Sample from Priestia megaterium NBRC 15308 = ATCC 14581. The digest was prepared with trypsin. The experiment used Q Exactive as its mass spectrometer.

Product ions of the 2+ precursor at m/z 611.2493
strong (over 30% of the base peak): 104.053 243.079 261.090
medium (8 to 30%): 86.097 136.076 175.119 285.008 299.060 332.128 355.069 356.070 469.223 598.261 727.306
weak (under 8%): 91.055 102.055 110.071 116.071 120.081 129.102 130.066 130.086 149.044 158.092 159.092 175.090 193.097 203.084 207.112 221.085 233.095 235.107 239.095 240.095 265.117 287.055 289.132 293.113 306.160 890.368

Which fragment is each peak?
- 104.053: imm. M
- 243.079: b2-H2O
- 261.090: b2
- 136.076: imm. Y
- 175.119: y1
- 332.128: b3
- 598.261: y4
- 469.223: y3
- 727.306: y5
- 306.160: y2
- 207.112: int. AY-CO
- 890.368: y6
- 175.090: int. MA-CO
- 265.117: int. YE-CO
- 158.092: y1-NH3
- 293.113: int. YE
- 233.095: a2
- 235.107: int. AY
- 102.055: a1
- 203.084: int. MA
- 289.132: y2-NH3

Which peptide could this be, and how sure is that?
{"(+42.01)-SMAYEEYMR": "very strong"}